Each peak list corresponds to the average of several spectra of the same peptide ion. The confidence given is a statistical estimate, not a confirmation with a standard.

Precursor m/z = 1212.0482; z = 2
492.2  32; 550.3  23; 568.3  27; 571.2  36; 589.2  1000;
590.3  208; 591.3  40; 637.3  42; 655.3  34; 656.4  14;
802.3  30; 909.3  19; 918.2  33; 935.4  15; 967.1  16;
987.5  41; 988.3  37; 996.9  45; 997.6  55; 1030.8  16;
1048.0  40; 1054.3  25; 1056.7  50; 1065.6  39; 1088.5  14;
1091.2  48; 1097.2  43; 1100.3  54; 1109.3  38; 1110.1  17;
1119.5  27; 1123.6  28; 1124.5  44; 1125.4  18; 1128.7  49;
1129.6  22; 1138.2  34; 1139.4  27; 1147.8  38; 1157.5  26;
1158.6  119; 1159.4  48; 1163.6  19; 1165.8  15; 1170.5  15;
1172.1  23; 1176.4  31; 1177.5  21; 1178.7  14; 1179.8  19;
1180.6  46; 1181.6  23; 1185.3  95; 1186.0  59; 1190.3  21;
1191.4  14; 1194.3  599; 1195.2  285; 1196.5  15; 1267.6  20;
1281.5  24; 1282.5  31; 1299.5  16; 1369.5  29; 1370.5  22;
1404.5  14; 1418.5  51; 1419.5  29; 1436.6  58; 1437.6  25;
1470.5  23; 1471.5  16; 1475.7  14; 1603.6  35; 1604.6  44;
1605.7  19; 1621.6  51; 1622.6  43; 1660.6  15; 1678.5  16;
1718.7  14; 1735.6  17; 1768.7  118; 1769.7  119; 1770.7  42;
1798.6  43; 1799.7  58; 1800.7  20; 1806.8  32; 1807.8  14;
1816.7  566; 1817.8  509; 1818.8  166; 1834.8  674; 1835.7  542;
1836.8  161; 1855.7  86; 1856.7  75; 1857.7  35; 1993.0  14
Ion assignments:
492.2 y(5)
589.2 y(6) +P
802.3 y(9) +GGV
987.5 y(11) +GQ
1369.5 y(15)
1470.5 y(16) +T
1768.7 y(19) +PSN
1855.7 y(20) +S
996.9 y(21)++ +H
568.3 b(5)
655.3 b(6) +S
1054.3 b(10)
1299.5 b(13) +SAS
1436.6 b(14) +H
1621.6 b(16) +GQ
1834.8 b(19) +GGV
571.2 y(6)-H2O
550.3 b(5)-H2O
637.3 b(6)-H2O
935.4 b(9)-H2O
1281.5 b(13)-H2O
1418.5 b(14)-H2O
1603.6 b(16)-H2O
1604.6 b(16)-NH3
1718.7 b(18)-NH3
1816.7 b(19)-H2O
1806.8 a(19)
590.3 y(6) isotope
656.4 b(6) isotope
1370.5 y(15) isotope
1437.6 b(14) isotope
1471.5 y(16) isotope
1605.7 b(16)-NH3 isotope
1622.6 b(16) isotope
1769.7 y(19) isotope
1817.8 b(19)-H2O isotope
1835.7 b(19) isotope
1856.7 y(20) isotope
Putative IDs:
1. ETSLHSPSNTSASHGQGGVPPTSGM [confident, 98%]
Bond coverage: 10 of 24

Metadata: The material is from Rattus norvegicus. Precursors were fragmented using CID. Fragments were measured at unit resolution, so match them within 0.5 m/z.